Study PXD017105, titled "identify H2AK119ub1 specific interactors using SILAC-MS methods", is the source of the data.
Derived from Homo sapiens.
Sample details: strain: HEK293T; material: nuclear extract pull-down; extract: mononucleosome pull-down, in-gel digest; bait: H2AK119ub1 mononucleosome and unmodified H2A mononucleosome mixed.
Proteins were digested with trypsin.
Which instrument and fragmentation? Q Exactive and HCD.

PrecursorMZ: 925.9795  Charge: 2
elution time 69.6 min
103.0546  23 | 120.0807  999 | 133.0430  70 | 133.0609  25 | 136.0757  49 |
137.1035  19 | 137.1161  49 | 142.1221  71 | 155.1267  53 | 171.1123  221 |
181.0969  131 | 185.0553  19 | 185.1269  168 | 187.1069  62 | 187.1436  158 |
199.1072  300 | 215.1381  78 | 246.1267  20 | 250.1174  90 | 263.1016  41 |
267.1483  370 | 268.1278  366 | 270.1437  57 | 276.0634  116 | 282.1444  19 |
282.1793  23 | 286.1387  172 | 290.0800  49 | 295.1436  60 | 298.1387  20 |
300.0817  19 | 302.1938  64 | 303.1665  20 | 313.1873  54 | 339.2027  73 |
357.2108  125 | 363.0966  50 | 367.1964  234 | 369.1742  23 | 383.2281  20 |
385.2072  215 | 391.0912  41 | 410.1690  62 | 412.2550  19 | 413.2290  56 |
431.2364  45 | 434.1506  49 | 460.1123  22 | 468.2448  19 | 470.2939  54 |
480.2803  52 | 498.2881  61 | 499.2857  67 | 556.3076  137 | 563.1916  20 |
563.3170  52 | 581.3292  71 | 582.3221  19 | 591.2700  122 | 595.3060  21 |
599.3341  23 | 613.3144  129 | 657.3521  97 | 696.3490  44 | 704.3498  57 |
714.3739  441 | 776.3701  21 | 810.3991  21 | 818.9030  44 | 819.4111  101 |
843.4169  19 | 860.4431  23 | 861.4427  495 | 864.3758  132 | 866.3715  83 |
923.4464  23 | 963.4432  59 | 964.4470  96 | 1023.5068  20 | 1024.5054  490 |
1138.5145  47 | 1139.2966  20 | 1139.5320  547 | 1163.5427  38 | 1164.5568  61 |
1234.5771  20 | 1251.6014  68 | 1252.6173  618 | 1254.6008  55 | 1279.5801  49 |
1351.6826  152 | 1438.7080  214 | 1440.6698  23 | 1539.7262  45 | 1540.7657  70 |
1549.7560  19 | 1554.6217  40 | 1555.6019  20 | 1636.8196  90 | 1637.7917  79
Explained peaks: 185.1269: y1 | 313.1873: y2 | 412.2550: y3 | 499.2857: y4 | 556.3076: y5 | 657.3521: y6 | 714.3739: y7 | 861.4427: y8 | 1024.5054: y9 | 1139.5320: y10 | 1252.6173: y11 | 1351.6826: y12 | 1438.7080: y13 | 1636.8196: y15 | 818.9030: y15²⁺ | 215.1381: b2 | 599.3341: b6 | 810.3991: y15-NH3²⁺ | 581.3292: b6-H2O | 187.1436: a2 | 171.1123: internal TP-CO | 181.0969: internal TP-H2O | 187.1069: internal SV | 199.1072: internal TP | 268.1278: internal PTS-H2O | 286.1387: internal PTS | 385.2072: internal PTSV | 498.2881: internal PTSVL | 613.3144: internal PTSVLD | 120.0807: imm(F) | 136.0757: imm(Y)
Candidates: {"LTPTSVLDYFGTGSVQR(+10)": "99%"}
Modified residues: a heavy SILAC label on R17
Elemental formula: C76[13C]6H129N17[15N]4O27
Precursor mass error: -0.3 ppm
Intensity explained: 64%
Protein: Replication factor C subunit 1 (RFC1, P35251)
Species: Homo sapiens
Measured neutral mass: 1849.944 Da